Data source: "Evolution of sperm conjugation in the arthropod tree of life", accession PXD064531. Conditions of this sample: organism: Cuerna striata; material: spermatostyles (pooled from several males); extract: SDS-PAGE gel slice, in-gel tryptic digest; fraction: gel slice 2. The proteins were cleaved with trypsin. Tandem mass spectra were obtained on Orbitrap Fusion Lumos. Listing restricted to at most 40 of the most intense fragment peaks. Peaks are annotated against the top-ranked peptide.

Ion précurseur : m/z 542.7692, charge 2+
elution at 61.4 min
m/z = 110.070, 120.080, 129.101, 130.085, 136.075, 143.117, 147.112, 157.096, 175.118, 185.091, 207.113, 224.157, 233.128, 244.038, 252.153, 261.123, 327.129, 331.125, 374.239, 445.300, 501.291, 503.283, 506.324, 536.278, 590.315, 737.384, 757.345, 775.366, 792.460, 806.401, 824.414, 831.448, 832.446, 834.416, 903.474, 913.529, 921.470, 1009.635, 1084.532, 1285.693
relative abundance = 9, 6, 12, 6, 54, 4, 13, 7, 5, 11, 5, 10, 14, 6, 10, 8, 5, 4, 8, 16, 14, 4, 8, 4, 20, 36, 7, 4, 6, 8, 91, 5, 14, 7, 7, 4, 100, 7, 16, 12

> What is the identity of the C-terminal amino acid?
The residue is lysine (K).

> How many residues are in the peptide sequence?
The peptide has 9 residues.

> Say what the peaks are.
147.11 y1 | 374.24 y3 | 503.28 y4 | 590.32 y5 | 737.38 y6 | 824.41 y7 | 921.47 y8 | 261.12 b2 | 129.10 y1-H2O | 130.09 y1-NH3 | 806.40 y7-H2O | 233.13 a2 | 1084.53 precursor | 157.10 internal-PS-CO | 185.09 internal-PS | 331.13 internal-SEN | 120.08 imm. F | 136.08 imm. Y

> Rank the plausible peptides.
1. YPSFSENLK	near certain

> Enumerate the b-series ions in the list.
b2.